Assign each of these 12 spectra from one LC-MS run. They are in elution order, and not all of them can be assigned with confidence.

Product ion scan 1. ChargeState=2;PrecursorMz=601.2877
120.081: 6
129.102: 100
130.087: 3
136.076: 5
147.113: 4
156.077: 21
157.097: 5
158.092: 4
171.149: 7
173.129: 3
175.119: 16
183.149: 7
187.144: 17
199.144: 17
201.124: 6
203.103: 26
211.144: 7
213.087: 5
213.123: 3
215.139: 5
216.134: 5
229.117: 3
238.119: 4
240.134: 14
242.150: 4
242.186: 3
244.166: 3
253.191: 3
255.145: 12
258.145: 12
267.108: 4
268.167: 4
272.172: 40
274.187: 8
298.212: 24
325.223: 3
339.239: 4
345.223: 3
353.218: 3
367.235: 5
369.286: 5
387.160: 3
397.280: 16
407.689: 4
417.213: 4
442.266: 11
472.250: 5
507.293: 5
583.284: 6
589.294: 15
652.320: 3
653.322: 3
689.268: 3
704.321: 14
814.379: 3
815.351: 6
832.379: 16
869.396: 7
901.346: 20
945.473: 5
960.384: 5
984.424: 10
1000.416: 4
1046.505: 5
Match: no reliable match

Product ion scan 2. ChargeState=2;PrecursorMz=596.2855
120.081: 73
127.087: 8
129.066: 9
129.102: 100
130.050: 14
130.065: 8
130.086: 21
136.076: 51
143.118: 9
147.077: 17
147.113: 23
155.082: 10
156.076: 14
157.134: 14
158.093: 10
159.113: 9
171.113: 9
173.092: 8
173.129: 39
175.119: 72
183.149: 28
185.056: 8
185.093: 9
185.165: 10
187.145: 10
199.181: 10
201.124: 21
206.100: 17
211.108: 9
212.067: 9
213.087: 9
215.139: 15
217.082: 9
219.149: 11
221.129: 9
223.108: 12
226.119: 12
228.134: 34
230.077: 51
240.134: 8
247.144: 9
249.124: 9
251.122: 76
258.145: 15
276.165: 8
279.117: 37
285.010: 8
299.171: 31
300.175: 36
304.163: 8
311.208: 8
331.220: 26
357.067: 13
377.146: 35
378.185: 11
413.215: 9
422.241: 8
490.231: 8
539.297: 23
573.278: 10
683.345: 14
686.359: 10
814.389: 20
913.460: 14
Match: MFVMGVNHEK
Estimated probability: 0.99
Other possibilities: -
Modified residues: none | Precursor mass error: -1.0 ppm | Termini: one end was not made by the enzyme
What each peak is:
120.08  Imm-F
129.10  y1-H2O
130.09  y1-NH3
147.11  y1
251.12  a2
258.15  y2-H2O
279.12  b2
378.19  b3
413.22  y3
683.35  y6
814.39  y7
913.46  y8

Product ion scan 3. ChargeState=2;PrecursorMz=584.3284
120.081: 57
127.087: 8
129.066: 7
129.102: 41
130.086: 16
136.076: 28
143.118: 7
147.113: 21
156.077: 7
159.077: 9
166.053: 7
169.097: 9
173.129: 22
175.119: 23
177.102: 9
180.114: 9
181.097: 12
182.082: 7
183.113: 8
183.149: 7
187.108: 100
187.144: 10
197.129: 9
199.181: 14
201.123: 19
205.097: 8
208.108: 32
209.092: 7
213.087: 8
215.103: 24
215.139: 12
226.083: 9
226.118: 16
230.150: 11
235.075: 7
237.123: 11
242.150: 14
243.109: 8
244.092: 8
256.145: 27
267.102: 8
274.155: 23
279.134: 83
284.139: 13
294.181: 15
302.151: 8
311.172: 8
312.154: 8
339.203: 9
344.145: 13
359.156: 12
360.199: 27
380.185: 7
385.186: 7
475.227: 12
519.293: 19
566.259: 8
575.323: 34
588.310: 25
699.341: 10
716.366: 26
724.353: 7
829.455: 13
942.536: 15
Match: QPILQIDNAR
Estimated probability: 0.99
Other possibilities: -
Modified residues: none | Precursor mass error: +1.3 ppm | Source protein: Keratin, type I cytoskeletal 16 (KRT16, P08779) | Residues: 187-196 | Termini: one end was not made by the enzyme
What each peak is:
175.12  y1
208.11  b2-H2O
209.09  b2-NH3
226.12  b2
339.20  b3
360.20  y3
475.23  y4
575.32  parent-H2O 2+
588.31  y5
699.34  y6-NH3
716.37  y6
829.46  y7
942.54  y8

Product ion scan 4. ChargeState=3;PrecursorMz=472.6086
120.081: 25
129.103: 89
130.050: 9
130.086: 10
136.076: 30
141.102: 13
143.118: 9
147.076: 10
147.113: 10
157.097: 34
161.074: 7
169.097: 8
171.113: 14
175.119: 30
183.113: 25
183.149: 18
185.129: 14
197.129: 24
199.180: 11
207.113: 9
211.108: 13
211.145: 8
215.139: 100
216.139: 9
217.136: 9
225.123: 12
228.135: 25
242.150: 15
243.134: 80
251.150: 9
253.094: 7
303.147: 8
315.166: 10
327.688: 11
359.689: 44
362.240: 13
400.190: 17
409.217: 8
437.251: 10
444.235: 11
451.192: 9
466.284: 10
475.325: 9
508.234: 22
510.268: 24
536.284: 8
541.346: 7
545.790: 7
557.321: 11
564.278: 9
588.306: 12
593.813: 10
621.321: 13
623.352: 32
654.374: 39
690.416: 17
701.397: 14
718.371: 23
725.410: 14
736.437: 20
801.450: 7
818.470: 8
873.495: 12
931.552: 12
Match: LEIELQSQLSKK
Estimated probability: 0.99
Other possibilities: -
Modified residues: none | Precursor mass error: +0.6 ppm | Source protein: Keratin, type I cytoskeletal 9 (KRT9, P35527) | Residues: 380-391 | Termini: one end was not made by the enzyme
What each peak is:
129.10  y1-H2O
130.09  y1-NH3
147.11  y1
215.14  a2
225.12  b2-H2O
243.13  b2
362.24  y3
466.28  y8 2+
475.33  y4
690.42  y6
801.45  y7-NH3
818.47  y7
931.55  y8

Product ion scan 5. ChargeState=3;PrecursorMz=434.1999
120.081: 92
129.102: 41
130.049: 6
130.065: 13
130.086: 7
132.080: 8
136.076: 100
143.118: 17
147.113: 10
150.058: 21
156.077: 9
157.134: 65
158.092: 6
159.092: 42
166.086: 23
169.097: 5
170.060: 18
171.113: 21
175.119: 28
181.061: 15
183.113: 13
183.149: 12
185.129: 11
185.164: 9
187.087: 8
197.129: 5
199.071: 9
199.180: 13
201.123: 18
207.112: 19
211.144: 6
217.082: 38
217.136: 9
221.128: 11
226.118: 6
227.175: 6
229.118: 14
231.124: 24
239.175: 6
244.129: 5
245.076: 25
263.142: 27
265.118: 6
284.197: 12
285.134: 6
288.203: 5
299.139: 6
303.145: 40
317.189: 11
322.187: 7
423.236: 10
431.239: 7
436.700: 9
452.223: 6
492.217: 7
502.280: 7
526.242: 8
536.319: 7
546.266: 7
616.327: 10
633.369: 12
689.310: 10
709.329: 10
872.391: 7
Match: ALDEYYDKHF
Estimated probability: 0.95
Other possibilities: -
Modified residues: none | Precursor mass error: +0.5 ppm | Source protein: V-type proton ATPase catalytic subunit A (Atp6v1a, P50516) | Residues: 460-469 | Termini: one end was not made by the enzyme
What each peak is:
120.08  Imm-F
136.08  Imm-Y
157.13  a2
166.09  y1
185.13  b2
285.13  y2-H2O
303.15  y2
431.24  y3
436.70  y6 2+
492.22  y7-H2O 2+
546.27  y4
709.33  y5
872.39  y6

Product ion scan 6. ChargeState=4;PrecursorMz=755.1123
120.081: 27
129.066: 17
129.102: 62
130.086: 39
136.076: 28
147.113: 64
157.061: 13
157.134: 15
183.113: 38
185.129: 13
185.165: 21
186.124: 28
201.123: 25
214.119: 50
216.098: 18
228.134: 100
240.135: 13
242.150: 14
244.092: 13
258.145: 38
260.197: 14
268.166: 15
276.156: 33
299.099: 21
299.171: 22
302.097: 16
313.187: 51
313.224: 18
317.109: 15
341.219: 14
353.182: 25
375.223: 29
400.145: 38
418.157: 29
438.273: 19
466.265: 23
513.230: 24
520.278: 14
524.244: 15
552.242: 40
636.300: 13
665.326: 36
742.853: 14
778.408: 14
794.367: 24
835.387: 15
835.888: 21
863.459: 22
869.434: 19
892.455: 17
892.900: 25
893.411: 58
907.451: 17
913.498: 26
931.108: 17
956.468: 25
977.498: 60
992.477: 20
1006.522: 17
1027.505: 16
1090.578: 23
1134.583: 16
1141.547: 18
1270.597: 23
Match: AGVLADDHLIEVN[+0.9840]GENVENASHEEVVEK
Estimated probability: 0.80
Other possibilities: AGVLADDHLIEVNGEN[+0.9840]VENASHEEVVEK (prob. 0.20)
The peaks do not settle the modification site.
Source protein: Na(+)/H(+) exchange regulatory cofactor NHE-RF3 (Pdzk1, Q9JIL4) | Residues: 172-199
What each peak is, assuming the first:
129.07  b2
129.10  y1-H2O
130.09  y1-NH3
147.11  y1
228.13  b3
258.15  y2-H2O
276.16  y2
302.10  int(ADD)
313.22  a4
341.22  b4
375.22  y3
835.39  y15 2+
835.89  y15 2+ 13C
869.43  y7
892.46  b9
892.90  y16 2+
956.47  y8
1027.51  y9
1134.58  b11
1141.55  y10
1270.60  y11

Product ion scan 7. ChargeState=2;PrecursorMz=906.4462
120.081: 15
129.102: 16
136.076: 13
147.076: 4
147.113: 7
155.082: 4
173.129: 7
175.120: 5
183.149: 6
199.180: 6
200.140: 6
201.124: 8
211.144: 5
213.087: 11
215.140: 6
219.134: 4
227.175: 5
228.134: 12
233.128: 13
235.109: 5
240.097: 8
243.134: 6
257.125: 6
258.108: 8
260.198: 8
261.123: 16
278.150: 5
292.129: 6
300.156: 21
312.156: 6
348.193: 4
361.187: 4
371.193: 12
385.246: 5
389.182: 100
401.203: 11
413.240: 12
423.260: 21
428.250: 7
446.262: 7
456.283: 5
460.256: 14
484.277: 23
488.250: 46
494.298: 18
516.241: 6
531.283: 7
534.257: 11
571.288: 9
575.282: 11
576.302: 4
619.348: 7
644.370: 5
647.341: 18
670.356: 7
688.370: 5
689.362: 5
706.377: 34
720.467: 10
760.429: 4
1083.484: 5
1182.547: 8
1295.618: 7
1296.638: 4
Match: FLSEHPGGEEVLLEQAG
Estimated probability: 0.75
Other possibilities: -
What each peak is:
120.08  Imm-F
147.08  y2
257.13  y3-H2O
258.11  y3-NH3
348.19  b3
1083.48  b10
1182.55  b11
1295.62  b12

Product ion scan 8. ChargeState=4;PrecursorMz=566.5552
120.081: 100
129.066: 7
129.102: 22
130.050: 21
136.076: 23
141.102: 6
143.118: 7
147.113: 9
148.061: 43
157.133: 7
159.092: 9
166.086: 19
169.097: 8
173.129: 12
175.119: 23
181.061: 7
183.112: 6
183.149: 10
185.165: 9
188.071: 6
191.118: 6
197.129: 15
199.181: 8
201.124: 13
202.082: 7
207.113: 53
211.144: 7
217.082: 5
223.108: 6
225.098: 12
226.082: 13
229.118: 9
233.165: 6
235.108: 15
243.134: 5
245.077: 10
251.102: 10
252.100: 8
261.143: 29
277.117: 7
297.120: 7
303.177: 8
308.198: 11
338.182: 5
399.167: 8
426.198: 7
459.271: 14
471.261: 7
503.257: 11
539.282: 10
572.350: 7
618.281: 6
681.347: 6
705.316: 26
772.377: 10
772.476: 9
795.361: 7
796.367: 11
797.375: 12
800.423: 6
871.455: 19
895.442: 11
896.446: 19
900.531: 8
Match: ENAFLSHVISQHQSLLGNIR
Estimated probability: 0.90
Other possibilities: -
Modified residues: none | Precursor mass error: +2.1 ppm | Source protein: ATP synthase F(1) complex subunit alpha, mitochondrial (Atp5f1a, Q03265) | Residues: 508-527 | Termini: one end was not made by the enzyme
What each peak is:
120.08  Imm-F
175.12  y1
226.08  b2-H2O
297.12  b3-H2O
338.18  int(LSH)
459.27  y4
572.35  y5
772.48  y7
900.53  y8

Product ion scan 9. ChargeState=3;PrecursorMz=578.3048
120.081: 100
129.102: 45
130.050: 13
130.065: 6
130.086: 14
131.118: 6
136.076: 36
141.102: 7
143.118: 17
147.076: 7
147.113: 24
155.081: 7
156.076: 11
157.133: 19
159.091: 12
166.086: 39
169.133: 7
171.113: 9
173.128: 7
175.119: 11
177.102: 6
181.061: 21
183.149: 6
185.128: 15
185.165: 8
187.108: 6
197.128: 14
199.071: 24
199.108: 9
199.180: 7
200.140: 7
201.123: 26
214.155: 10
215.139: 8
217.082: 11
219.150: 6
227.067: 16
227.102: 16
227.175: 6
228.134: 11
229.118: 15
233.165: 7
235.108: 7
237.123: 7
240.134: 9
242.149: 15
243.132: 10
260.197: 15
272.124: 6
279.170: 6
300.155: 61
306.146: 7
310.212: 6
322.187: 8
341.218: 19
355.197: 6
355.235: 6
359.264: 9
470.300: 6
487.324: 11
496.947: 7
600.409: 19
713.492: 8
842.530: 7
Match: EDPEKYEELLQVIK
Estimated probability: 0.99
Other possibilities: -
Modified residues: none | Precursor mass error: -0.3 ppm | Source protein: NADPH-dependent 3-demethoxyubiquinone 3-hydroxylase, mitochondrial (Coq7, P97478) | Residues: 159-172 | Termini: one end was not made by the enzyme
What each peak is:
129.10  y1-H2O
130.09  y1-NH3
136.08  Imm-Y
147.11  y1
217.08  a2
227.07  b2-H2O
260.20  y2
359.26  y3
470.30  y4-NH3
487.32  y4
496.95  y12 3+
600.41  y5
713.49  y6
842.53  y7

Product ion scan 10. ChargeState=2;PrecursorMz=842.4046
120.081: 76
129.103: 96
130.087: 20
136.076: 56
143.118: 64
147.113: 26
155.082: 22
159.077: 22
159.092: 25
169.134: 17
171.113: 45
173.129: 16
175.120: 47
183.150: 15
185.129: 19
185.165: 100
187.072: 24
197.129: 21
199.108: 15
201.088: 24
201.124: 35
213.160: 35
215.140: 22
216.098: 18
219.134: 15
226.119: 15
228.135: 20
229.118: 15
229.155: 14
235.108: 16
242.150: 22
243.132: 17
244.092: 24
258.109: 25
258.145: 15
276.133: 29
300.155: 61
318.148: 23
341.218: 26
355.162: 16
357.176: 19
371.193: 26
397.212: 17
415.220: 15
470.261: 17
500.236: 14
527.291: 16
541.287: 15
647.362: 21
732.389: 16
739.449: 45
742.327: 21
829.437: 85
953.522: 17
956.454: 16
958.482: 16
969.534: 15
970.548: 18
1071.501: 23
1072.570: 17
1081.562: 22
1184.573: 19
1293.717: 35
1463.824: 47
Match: DAIAELDTLSEESYK
Estimated probability: 0.99
Other possibilities: -
Modified residues: none | Precursor mass error: +3.5 ppm | Source protein: 14-3-3 protein epsilon (Ywhae, P62259) | Residues: 201-215 | Termini: one end was not made by the enzyme
What each peak is:
129.10  y1-H2O
130.09  y1-NH3
136.08  Imm-Y
147.11  y1
159.08  a2
187.07  b2
300.16  b3
371.19  b4
397.21  y3
500.24  b5
742.33  y6
956.45  y8
1071.50  y9
1184.57  y10

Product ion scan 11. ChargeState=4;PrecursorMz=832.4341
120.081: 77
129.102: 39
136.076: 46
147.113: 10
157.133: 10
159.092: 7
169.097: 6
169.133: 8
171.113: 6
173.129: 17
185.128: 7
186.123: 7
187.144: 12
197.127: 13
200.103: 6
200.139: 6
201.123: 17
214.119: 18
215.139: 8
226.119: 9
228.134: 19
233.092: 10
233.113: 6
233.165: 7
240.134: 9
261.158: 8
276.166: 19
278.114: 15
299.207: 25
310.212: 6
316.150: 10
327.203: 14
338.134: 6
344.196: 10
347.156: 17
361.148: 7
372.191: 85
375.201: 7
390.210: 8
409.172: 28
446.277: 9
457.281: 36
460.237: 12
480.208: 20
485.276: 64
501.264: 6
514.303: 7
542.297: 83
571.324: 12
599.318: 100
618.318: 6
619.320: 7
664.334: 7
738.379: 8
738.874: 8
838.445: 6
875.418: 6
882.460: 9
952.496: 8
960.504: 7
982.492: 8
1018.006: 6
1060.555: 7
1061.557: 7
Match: none found

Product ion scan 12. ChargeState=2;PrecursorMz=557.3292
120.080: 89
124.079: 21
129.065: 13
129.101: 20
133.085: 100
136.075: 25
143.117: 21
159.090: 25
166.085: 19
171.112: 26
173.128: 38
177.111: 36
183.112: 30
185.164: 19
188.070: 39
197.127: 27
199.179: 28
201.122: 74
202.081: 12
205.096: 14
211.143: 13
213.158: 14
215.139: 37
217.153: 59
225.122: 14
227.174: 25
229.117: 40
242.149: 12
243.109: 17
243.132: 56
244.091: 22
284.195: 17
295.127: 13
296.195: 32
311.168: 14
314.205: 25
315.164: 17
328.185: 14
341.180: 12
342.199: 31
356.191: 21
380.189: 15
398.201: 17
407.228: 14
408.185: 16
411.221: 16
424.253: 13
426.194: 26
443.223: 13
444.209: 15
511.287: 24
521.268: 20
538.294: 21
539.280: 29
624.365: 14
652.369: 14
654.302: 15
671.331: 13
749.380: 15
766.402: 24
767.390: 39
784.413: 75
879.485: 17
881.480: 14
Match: LGANSLLDLVV
Estimated probability: 0.99
Other possibilities: -
Modified residues: none | Precursor mass error: -0.2 ppm | Source protein: Succinate dehydrogenase [ubiquinone] flavoprotein subunit, mitochondrial (Sdha, Q8K2B3) | Residues: 452-462 | Termini: one end was not made by the enzyme
What each peak is:
143.12  a2
171.11  b2
217.15  y2
242.15  b3
243.11  int(GAN)
296.20  int(SLL-H2O)
314.21  int(SLL)
315.16  int(NSL)
328.19  int(DLV)
342.20  int(LLD)
356.19  b4
426.19  b5-NH3
443.22  b5
538.29  b6-H2O
539.28  b6-NH3
766.40  b8-H2O
767.39  b8-NH3
784.41  b8
879.49  b9-H2O

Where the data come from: Sampled organism(s): Mus musculus. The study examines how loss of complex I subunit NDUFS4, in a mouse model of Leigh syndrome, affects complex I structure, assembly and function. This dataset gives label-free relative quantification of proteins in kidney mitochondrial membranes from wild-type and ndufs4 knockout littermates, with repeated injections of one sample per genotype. Sample conditions: material: kidney mitochondrial membranes; genotype: Ndufs4 knockout (-/-); health: Leigh syndrome model; time: age 4-5 weeks. Proteins were subjected to digestion with trypsin. Acquisition details: instrument Q Exactive HF, fragmentation HCD.